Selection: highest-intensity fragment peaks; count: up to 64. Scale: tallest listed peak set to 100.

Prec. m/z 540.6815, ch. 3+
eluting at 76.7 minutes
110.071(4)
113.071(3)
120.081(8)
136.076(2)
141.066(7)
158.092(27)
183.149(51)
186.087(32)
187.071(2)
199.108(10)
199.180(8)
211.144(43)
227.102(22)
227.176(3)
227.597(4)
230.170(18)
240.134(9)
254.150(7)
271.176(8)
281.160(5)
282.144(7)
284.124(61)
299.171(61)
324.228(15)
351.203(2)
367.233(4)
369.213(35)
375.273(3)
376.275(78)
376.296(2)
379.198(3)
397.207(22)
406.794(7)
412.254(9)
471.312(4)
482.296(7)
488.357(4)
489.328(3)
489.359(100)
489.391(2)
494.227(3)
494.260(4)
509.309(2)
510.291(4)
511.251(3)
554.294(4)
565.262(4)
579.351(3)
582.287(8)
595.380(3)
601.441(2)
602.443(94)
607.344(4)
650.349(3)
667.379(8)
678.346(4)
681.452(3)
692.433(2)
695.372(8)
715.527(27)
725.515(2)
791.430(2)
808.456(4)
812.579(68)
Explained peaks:
y2+: 489.359
y3+: 602.443
y1+: 376.275
y5+: 812.579
b3+: 299.171
internal-PEG: 284.124
internal-LP-CO: 183.149
internal-LP: 211.144
b2+: 186.087
y4+: 715.527
a2+: 158.092
internal-PE: 227.102
internal-LPEG: 397.207
intact tag: 230.170
internal-LLP: 324.228
internal-PE-CO: 199.108
b4+: 412.254
b7+: 695.372
a3+: 271.176
a7+: 667.379
internal-LL-CO: 199.180
b3-NH3+: 282.144
y5++: 406.794
b3-H2O+: 281.160
b7-NH3+: 678.346
b8+: 808.456
internal-PEGIPL: 607.344
internal-PEGIP: 494.260
internal-LL: 227.176
internal-EG: 187.071
b5+: 509.309
b8-NH3+: 791.430
Sequence: NALLPEGIPLLLK(+229.16) [secure]
Molecular formula: C74[13C]4H135N16[15N]O19
Monoisotopic mass: 1619.0225 Da
Mass error: +0.1 ppm
Cleavages seen: 10 of 12
Species: Mus musculus
Observed mass: 1619.023 Da
Order not shown by the fragments: N1-A2, E6-G7

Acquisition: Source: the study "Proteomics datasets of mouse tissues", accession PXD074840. Organism of origin: Mus musculus. Sample details: strain: C57BL/6N; sex: male and female mixed in TMT set. Protease used: trypsin. Which instrument and fragmentation? Orbitrap Exploris 240 and HCD.